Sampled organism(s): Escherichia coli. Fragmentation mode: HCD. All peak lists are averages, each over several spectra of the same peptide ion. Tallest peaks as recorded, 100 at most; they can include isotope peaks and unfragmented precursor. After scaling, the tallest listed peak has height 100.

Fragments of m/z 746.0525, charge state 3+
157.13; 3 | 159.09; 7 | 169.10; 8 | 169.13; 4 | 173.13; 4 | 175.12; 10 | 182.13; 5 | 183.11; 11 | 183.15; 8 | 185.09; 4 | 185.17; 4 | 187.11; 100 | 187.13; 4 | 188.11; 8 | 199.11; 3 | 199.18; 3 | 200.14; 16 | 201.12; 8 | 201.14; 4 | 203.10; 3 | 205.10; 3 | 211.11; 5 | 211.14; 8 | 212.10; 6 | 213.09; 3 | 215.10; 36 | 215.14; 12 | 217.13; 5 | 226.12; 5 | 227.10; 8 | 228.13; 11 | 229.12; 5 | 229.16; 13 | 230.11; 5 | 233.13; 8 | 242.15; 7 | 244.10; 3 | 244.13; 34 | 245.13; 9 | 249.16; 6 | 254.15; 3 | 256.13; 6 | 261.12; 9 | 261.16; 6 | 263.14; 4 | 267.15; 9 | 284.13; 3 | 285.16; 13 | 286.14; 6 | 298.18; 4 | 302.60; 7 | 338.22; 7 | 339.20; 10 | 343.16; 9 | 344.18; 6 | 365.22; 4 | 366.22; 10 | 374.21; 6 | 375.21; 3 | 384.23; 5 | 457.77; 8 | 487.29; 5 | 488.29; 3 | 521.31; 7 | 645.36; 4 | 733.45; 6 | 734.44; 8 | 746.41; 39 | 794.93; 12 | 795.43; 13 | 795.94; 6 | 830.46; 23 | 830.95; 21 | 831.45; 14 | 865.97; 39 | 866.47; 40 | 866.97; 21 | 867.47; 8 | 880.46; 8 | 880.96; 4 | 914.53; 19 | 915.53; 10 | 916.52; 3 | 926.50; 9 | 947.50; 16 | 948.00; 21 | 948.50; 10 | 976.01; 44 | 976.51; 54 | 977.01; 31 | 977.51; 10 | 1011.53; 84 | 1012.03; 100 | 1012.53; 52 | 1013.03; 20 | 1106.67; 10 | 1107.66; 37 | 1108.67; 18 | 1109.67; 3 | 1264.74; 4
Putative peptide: DVAGYAAGLELFDRRLPELM
Certainty: 90%
Lower-ranked matches: n/a
PTMs: none; Molecular formula: C100H158N26O30S; Calculated mass: 2235.1358 Da; Intensity explained: 66%; Cleavages seen: 9 of 19; Source protein: Phosphopentomutase (deoB, P0A6K6); Residues: 314-333
Fragment annotation: 183.15 = internal LP-28, 187.11 = a2, 188.11 = a2+i, 199.11 = internal PE-28, 211.14 = internal LP, 215.10 = b2, 227.10 = internal PE, 228.13 = internal VAG, 242.15 = internal AGL, 245.13 = y2-18, 261.16 = internal LF, 263.14 = y2, 286.14 = b3, 343.16 = b4, 457.77 = y7^2, 645.36 = y10^2, 794.93 = y13^2, 795.43 = y13^2+i, 795.94 = y13^2+2i, 830.46 = y14^2, 830.95 = y14^2+i, 831.45 = y14^2+2i, 865.97 = y15^2, 866.47 = y15^2+i, 866.97 = y15^2+2i, 867.47 = y15^2+3i, 914.53 = y7, 915.53 = y7+i, 916.52 = y7+2i, 947.50 = y16^2, 948.00 = y16^2+i, 948.50 = y16^2+2i, 976.01 = y17^2, 976.51 = y17^2+i, 977.01 = y17^2+2i, 977.51 = y17^2+3i, 1011.53 = y18^2, 1012.03 = y18^2+i, 1012.53 = y18^2+2i, 1013.03 = y18^2+3i